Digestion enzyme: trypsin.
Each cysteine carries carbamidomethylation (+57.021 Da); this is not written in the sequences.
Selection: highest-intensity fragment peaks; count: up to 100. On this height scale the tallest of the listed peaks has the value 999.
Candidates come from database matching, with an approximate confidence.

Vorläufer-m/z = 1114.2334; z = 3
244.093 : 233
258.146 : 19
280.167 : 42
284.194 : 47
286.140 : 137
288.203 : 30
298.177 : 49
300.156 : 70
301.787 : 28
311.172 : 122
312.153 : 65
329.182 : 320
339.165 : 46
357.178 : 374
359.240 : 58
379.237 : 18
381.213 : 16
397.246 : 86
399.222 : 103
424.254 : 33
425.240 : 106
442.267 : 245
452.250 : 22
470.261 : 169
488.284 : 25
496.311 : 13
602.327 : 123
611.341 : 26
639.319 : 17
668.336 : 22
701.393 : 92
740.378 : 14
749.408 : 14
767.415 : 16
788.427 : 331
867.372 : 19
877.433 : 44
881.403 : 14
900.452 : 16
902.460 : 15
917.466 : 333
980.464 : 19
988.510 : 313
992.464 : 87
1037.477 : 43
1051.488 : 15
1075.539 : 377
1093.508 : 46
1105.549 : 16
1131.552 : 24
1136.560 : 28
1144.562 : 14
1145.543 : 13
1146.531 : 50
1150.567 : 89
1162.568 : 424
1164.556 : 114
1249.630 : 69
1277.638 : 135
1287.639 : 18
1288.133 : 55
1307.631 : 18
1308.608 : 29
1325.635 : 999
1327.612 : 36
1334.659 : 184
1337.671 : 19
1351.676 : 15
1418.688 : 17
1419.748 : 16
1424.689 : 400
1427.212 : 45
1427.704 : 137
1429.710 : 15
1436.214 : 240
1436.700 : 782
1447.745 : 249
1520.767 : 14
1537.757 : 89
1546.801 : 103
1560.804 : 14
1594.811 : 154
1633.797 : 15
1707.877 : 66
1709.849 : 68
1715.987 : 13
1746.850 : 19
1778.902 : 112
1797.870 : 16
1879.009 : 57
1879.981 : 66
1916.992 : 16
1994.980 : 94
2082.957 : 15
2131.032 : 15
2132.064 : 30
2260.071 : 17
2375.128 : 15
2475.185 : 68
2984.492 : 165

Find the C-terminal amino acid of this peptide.
Arginine (R)

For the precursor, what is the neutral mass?
Multiplying (m/z − 1.00728) by 3 gives a neutral mass of 3339.678 Da.

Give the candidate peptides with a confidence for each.
ADGLLPTVVVDEHDTALGLVYSSAESVNEALR
Confidence: firm, 99%
Competing matches: none in contention

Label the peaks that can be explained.
y2 +LR = 288.203; y3 +A = 359.240; y4 +E = 488.284; y5 +N = 602.327; y6 +V = 701.393; y7 +S = 788.427; y8 +E = 917.466; y9 +A = 988.510; y10 +S = 1075.539; y11 +S = 1162.568; y12 +Y = 1325.635; y13 +V = 1424.689; y14 +L = 1537.757; y15 +G = 1594.811; y16 +L = 1707.877; y17 +A = 1778.902; y18 +T = 1879.981; y19 +D = 1994.980; y20 +H = 2132.064; y23 +VDE = 2475.185; y24^2+ +V = 1287.639; y27^2+ +PTV = 1436.214; y28 +L = 2984.492; b3 +ADG = 244.093; b4 +L = 357.178; b5 +L = 470.261; b8 +PTV = 767.415; b16 = 1633.797; b18^2+ +LG = 902.460; b19 +L = 1916.992; b28^2+ = 1427.212; y8-NH3 = 900.452; y11-H2O = 1144.562; y11-NH3 = 1145.543; y12-H2O = 1307.631; y12-NH3 = 1308.608; y14-NH3 = 1520.767; y27-NH3^2+ = 1427.704; b4-H2O = 339.165; b5-H2O = 452.250; b8-H2O = 749.408; b28-NH3^2+ = 1418.688; a4 = 329.182; a5 = 442.267; PTV-H2O internal = 280.167; GLL internal = 284.194; DGL internal = 286.140; PTV internal = 298.177; PTVV internal = 397.246; DGLL internal = 399.222; PTVVV internal = 496.311; PTVVVD internal = 611.341

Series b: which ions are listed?
b3, b4, b5, b8, b16, b18, b19 and b28.

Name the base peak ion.
The peak at m/z 1325.635 is y12: the last 12 residues (YSSAESVNEALR), charge 1+.

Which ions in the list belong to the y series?
y2, y3, y4, y5, y6, y7, y8, y9, y10, y11, y12, y13, y14, y15, y16, y17, y18, y19, y20, y23, y24, y27 and y28.

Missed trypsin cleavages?
None.